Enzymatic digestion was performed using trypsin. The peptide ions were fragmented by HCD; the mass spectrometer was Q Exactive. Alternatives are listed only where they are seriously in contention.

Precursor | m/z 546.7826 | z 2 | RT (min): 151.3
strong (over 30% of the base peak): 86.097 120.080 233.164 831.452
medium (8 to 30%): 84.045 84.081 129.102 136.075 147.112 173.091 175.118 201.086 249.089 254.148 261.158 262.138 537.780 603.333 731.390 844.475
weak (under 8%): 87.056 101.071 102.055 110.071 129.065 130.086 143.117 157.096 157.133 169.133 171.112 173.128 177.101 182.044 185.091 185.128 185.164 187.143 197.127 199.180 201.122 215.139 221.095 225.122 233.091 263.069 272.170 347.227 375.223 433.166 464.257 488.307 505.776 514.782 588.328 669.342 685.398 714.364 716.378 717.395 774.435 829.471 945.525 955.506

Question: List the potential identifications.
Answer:
1) M[Oxidation]TLQDLIDK - confident

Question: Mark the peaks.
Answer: 147.112 is y1, 262.138 is y2, 375.223 is y3, 488.307 is y4, 603.333 is y5, 731.390 is y6, 844.475 is y7, 945.525 is y8, 249.089 is b2, 129.102 is y1-H2O, 130.086 is y1-NH3, 714.364 is y6-NH3, 464.257 is y8-H2O 2+, 185.091 is b2-CH4SO, 221.095 is a2, 514.782 is precursor-CH4SO 2+, 537.780 is precursor-H2O 2+, 84.045 is Imm-Q-NH3, 84.081 is Imm-K-NH3, 86.097 is Imm-L/I, 101.071 is Imm-Q

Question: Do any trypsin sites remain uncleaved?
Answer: It has none.